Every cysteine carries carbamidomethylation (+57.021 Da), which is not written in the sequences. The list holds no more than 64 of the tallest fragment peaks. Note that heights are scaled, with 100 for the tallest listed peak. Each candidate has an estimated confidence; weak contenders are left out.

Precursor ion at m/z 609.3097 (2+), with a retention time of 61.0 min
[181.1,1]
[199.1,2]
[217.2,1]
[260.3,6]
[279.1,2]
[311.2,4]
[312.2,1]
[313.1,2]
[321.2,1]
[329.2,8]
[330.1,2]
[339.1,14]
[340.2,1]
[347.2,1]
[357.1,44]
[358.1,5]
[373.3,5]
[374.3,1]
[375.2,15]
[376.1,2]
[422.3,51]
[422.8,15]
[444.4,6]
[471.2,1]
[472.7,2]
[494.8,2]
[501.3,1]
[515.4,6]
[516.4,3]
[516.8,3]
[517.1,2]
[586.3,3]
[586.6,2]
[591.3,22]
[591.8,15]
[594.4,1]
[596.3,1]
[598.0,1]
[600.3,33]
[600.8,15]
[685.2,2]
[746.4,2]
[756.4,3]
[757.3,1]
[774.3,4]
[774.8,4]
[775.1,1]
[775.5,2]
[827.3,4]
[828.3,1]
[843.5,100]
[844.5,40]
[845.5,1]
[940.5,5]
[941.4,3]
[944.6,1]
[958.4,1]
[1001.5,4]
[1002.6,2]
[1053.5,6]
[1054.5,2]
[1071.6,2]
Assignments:
  260.3 y2 +LK
  373.3 y3 +L
  444.4 y4 +A
  515.4 y5 +A
  586.3 y6 +A
  843.5 y8 +PC
  422.3 y8++
  472.7 y9++ +T
  1001.5 y10 +G
  375.2 b4
  774.3 b8
  357.1 b4-H2O
  685.2 b7-H2O
  756.4 b8-H2O
  827.3 b9-H2O
  940.5 b10-H2O
  1053.5 b11-H2O
  600.3 parent-H2O++
  358.1 b4-H2O 13C
  374.3 y3 13C
  376.1 b4 13C
  516.4 y5 13C
  757.3 b8-H2O 13C
  828.3 b9-H2O 13C
  844.5 y8 13C
  941.4 b10-H2O 13C
  1002.6 y10 13C
  1054.5 b11-H2O 13C
Assignment: ESGTPCAAALLK (secure)
PTMs: only the fixed ones
Elemental formula: C51H88N14O18S
Explained intensity: 73%
Bonds covered: 8 of 11
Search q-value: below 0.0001
Protein: 60S ribosomal protein L21 (AB1Y20_018162, A0AB34JQV8)
Organism: Prymnesium parvum
Neutral mass: 1216.605 Da
Order taken from the database: E1-S2, P5-C6, L11-K12

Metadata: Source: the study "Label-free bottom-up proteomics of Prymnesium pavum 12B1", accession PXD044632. Sample from Prymnesium parvum. Conditions of this sample: strain: 12B1; material: lyophilized cell pellet; extract: tryptic peptides (urea/SDS lysate). Digestion was done with trypsin. The measurements used Orbitrap Fusion as the mass spectrometer and CID for fragmentation. Low-resolution MS/MS; allow 0.5 m/z on fragment masses.